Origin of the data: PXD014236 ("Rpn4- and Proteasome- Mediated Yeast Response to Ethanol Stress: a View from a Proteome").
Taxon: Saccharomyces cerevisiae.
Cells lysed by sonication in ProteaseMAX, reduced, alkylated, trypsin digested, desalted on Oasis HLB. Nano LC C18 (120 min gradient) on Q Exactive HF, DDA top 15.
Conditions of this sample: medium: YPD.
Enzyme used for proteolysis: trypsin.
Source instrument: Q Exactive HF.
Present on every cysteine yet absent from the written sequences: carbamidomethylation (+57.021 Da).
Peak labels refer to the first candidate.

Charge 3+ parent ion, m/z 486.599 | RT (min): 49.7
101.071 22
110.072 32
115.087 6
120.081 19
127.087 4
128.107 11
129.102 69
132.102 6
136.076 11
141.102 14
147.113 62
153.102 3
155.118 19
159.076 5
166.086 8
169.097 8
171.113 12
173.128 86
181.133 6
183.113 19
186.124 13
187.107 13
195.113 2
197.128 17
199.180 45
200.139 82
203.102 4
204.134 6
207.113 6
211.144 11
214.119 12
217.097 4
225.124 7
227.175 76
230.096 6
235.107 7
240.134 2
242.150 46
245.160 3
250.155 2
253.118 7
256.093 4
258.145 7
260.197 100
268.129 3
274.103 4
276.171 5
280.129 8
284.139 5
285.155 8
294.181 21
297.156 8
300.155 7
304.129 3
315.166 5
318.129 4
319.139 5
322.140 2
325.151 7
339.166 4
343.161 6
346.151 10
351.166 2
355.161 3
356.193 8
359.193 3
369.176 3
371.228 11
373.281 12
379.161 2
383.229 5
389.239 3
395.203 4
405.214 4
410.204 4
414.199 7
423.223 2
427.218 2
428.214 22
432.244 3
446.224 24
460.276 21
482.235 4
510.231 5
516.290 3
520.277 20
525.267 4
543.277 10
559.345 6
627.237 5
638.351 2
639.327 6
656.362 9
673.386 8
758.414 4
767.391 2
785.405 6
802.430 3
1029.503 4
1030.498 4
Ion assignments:
y2 260.197
y1-H2O 129.102
y1 147.113
b4 446.224
b4-H2O 428.214
y4 460.276
y3-H2O 371.228
b5 543.277
b6 656.362
int(NVA) 285.155
y6 673.386
int(VAE) 300.155
int(ENV-H2O) 325.151
int(ENVA) 414.199
int(ENV) 343.161
b7 785.405
y5 559.345
int(TES) 318.129
b5-H2O 525.267
y3 389.239
b3 359.193
y7 802.430
b7-H2O 767.391
int(ESPL) 427.218
b6-H2O 638.351
Ranked matches:
1. KTESPLENVAELK - 0.98
Monoisotopic mass: 1456.7773 Da; Explained intensity: 32%; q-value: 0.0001; Source protein: RNA polymerase II degradation factor 1 (DEF1, P35732); Residues: 257-269; Protein's organism: Saccharomyces cerevisiae; Residues whose order the peaks leave open: K1-E3